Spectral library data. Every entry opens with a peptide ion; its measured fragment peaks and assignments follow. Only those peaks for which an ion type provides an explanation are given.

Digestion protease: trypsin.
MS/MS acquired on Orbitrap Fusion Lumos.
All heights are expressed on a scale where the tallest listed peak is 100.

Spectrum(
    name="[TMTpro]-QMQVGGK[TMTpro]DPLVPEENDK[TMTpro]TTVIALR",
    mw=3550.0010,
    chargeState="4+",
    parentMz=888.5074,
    peaks={
    175.119: (9, "y1"),
    211.144: (5, "internal PL"),
    305.214: (9, "whole tag"),
    359.239: (5, "y3"),
    433.273: (14, "b1"),
    564.312: (8, "b2"),
    603.398: (23, "y8 2+"),
    662.380: (8, "internal NDK[TMTpro]"),
    669.395: (9, "b7 2+"),
    692.369: (15, "b3"),
    717.933: (6, "y10 2+"),
    726.909: (100, "b8 2+"),
    773.487: (5, "y7"),
    775.435: (5, "b9 2+"),
    782.453: (8, "y11 2+"),
    791.440: (14, "b4"),
    831.977: (23, "b10 2+"),
    881.511: (40, "b11 2+"),
    895.501: (63, "y13 2+"),
    920.864: (6, "y20 3+"),
    945.035: (10, "y14 2+"),
    1050.103: (50, "y16 2+"),
    1205.793: (5, "y8"),
    1380.795: (4, "y20 2+"),
    1452.810: (5, "b8"),
    1789.995: (26, "y13"),
    2099.205: (6, "y16")
}
)
Est. probability: 99%

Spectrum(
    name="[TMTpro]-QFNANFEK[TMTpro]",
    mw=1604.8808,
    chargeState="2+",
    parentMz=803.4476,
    peaks={
    305.214: (35, "whole tag"),
    405.278: (25, "a1"),
    433.273: (100, "b1"),
    451.320: (64, "y1"),
    552.346: (18, "a2"),
    562.353: (5, "y2-H2O"),
    666.387: (8, "a3"),
    694.384: (54, "b3"),
    727.432: (48, "y3"),
    737.422: (18, "a4"),
    765.422: (47, "b4"),
    794.446: (12, "precursor-H2O 2+"),
    794.934: (48, "precursor-NH3 2+"),
    824.446: (8, "y4-NH3"),
    841.474: (42, "y4"),
    851.473: (9, "a5"),
    879.463: (52, "b5"),
    912.510: (30, "y5"),
    998.539: (13, "a6"),
    1026.542: (58, "b6"),
    1127.580: (7, "a7"),
    1138.551: (4, "b7-NH3"),
    1155.576: (40, "b7"),
    1173.616: (52, "y7")
}
)
Est. probability: 99%

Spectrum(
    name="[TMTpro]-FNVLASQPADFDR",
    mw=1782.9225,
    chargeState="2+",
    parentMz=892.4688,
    peaks={
    175.118: (44, "y1"),
    273.119: (5, "y2-NH3"),
    284.123: (9, "internal PAD"),
    305.215: (10, "whole tag"),
    420.187: (6, "y3-NH3"),
    424.288: (18, "a1"),
    437.213: (100, "y3"),
    452.283: (35, "b1"),
    535.212: (5, "y4-NH3"),
    538.330: (5, "a2"),
    546.217: (9, "internal PADFD"),
    552.239: (8, "y4"),
    566.325: (44, "b2"),
    637.398: (20, "a3"),
    665.394: (53, "b3"),
    703.302: (19, "y6-NH3"),
    720.329: (43, "y6"),
    750.483: (5, "a4"),
    778.477: (38, "b4"),
    831.363: (4, "y7-NH3"),
    848.388: (9, "y7"),
    849.513: (33, "b5"),
    883.458: (10, "precursor-H2O 2+"),
    883.953: (19, "precursor-NH3 2+"),
    918.533: (6, "b6-H2O"),
    935.419: (23, "y8"),
    936.546: (18, "b6"),
    1006.456: (34, "y9"),
    1036.611: (5, "a7"),
    1046.595: (12, "b7-H2O"),
    1064.604: (20, "b7"),
    1119.541: (40, "y10"),
    1218.608: (16, "y11"),
    1315.629: (6, "y12-NH3"),
    1332.652: (35, "y12"),
    1347.719: (11, "b10")
}
)
Est. probability: 99%

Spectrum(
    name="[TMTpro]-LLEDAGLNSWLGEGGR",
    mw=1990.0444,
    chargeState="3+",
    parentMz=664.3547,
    peaks={
    159.091: (23, "imm(W)"),
    175.118: (6, "y1"),
    202.081: (4, "internal NS"),
    245.076: (3, "internal ED"),
    246.124: (4, "internal SW-CO"),
    272.135: (3, "y3-NH3"),
    274.118: (6, "internal SW"),
    289.161: (23, "y3"),
    305.214: (4, "whole tag"),
    358.161: (4, "internal LED"),
    388.161: (4, "internal NSW"),
    390.303: (7, "a1"),
    418.204: (6, "y4"),
    418.297: (36, "b1"),
    458.199: (7, "y5-NH3"),
    475.224: (86, "y5"),
    503.386: (3, "a2"),
    531.381: (35, "b2"),
    571.284: (4, "y6-NH3"),
    588.308: (66, "y6"),
    660.424: (24, "b3"),
    757.363: (3, "y7-NH3"),
    757.447: (3, "b4-H2O"),
    774.384: (28, "y7"),
    775.455: (62, "b4"),
    818.489: (4, "a5"),
    843.408: (3, "y8-H2O"),
    846.487: (25, "b5"),
    861.419: (35, "y8"),
    885.495: (4, "b6-H2O"),
    903.508: (100, "b6"),
    957.452: (7, "y9-H2O"),
    958.435: (14, "y9-NH3"),
    975.461: (43, "y9"),
    988.600: (7, "a7"),
    1016.587: (14, "b7"),
    1128.536: (4, "y11-NH3"),
    1130.642: (6, "b8"),
    1145.564: (7, "y11"),
    1199.654: (3, "b9-H2O"),
    1217.670: (7, "b9")
}
)
Est. probability: 99%